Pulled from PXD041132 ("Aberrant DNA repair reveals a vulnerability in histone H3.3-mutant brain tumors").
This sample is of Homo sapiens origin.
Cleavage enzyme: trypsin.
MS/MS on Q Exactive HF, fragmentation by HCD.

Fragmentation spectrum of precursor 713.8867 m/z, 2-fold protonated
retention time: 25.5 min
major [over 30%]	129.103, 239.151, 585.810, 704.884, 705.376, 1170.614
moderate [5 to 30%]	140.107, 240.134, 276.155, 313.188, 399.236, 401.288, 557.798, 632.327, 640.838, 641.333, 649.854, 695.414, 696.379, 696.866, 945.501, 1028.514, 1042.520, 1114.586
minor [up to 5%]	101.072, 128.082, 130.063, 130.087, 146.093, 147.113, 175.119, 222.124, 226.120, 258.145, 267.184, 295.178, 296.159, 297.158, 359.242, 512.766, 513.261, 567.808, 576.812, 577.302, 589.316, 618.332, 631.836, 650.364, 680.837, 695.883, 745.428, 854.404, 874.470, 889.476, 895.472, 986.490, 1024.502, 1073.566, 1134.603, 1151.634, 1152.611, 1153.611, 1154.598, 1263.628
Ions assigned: 101.072 (a1), 129.103 (y1-H2O), 130.087 (y1-NH3), 147.113 (y1), 226.120 (int PQ), 239.151 (b2-H2O), 240.134 (b2-NH3), 258.145 (y2-H2O), 276.155 (y2), 297.158 (int PQA), 567.808 (b9-NH3++), 576.812 (y9-H2O++), 577.302 (y9-NH3++), 585.810 (y9++), 589.316 (y4), 631.836 (b10-H2O++), 632.327 (b10-NH3++), 640.838 (b10++), 641.333 (y10-NH3++), 649.854 (y10++), 704.884 (parent-H2O++), 705.376 (parent-NH3++), 745.428 (y5), 874.470 (y6), 945.501 (y7), 1073.566 (y8), 1134.603 (b9-NH3), 1151.634 (b9), 1152.611 (y9-H2O), 1153.611 (y9-H2O iso1), 1170.614 (y9), 1263.628 (b10-NH3)
Leading candidate: QKPQAERK[Propionyl]EEK
Probability: 85%
Alternatives: none
Calculated mass: 1425.7576 Da
Precursor mass error: +0.9 ppm
Share of listed intensity explained: 71%
Bond coverage: 9 of 10
From protein: Elongation factor 1-gamma (EEF1G, P26641)
Residues: 242-252